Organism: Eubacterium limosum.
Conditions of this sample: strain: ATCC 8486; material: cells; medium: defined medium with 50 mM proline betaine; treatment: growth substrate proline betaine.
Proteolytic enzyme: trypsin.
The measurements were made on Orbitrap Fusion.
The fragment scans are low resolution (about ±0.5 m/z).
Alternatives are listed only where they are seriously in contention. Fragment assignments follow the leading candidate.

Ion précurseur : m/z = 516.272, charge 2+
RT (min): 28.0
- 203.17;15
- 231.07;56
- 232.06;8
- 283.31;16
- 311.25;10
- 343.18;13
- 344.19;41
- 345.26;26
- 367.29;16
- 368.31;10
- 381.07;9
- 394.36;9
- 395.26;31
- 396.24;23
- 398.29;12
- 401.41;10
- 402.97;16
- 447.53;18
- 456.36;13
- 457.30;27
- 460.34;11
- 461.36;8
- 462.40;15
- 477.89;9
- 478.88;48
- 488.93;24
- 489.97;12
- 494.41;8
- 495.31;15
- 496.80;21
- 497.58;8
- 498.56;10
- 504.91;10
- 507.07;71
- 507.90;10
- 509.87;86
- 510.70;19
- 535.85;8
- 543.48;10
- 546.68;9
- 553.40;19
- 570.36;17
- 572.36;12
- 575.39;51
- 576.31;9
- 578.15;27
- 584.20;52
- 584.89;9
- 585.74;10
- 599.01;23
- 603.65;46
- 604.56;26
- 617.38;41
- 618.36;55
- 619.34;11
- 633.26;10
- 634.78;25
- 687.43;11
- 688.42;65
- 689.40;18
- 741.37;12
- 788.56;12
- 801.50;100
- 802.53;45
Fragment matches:
y3	345.26
y4	460.34
y5	575.39
y6	688.42
y7	801.50
y7 2+	401.41
b2	231.07
b3	344.19
b4	457.30
b5	572.36
b6	687.43
b8 2+	478.88
a2	203.17
precursor-H2O 2+	507.07
y5 M+1	576.31
y6 M+1	689.40
y7 M+1	802.53
Likeliest peptide: TELLDDLRG
Conf.: very strong
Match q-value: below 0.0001; Protein match: 2,3,4,5-tetrahydropyridine-2,6-dicarboxylate N-acetyltransferase (dapH, A0AAC9QU90); Taxon: Eubacterium limosum; Precursor neutral mass: 1030.529 Da; Residues whose order the peaks leave open: T1-E2, L7-R8